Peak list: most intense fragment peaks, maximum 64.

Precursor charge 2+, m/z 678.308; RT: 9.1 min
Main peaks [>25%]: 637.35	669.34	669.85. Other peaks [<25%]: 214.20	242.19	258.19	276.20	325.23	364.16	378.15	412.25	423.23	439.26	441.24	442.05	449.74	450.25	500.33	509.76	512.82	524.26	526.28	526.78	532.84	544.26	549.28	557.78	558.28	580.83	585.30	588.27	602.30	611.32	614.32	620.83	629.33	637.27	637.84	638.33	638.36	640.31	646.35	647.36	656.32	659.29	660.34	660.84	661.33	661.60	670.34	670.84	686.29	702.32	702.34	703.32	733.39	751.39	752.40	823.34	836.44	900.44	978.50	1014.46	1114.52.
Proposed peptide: QLTDM[Oxidation]NPTYEK
Confidence: 0.99
Formula: C57H90N14O22S | Calculated mass: 1354.6075 Da | Protein's organism: Saccharomyces cerevisiae | Residues whose order the peaks leave open: T3-D4, P7-T8, E10-K11
Interpreted peaks: 637.35: y5, 669.34: parent-H2O++, 276.20: y2, 439.26: y3, 441.24: b4-NH3, 614.32: y10++, 733.39: y6-H2O, 325.23: b3-H2O, 1114.52: y9, 557.78: y9++, 214.20: a2, 258.19: y2-H2O, 702.32: b6-NH3, 588.27: b5-NH3, 900.44: b8-NH3, 751.39: y6, 449.74: y7++, 442.05: b4-NH3 isotope, 242.19: b2

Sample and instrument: The sample analysed here came from Saccharomyces cerevisiae. Sample conditions: strain: BY4741; material: isolated vacuoles; genotype: wild type; time: stationary phase. The proteins were cleaved with trypsin. The fragment scans are low resolution (about ±0.5 m/z).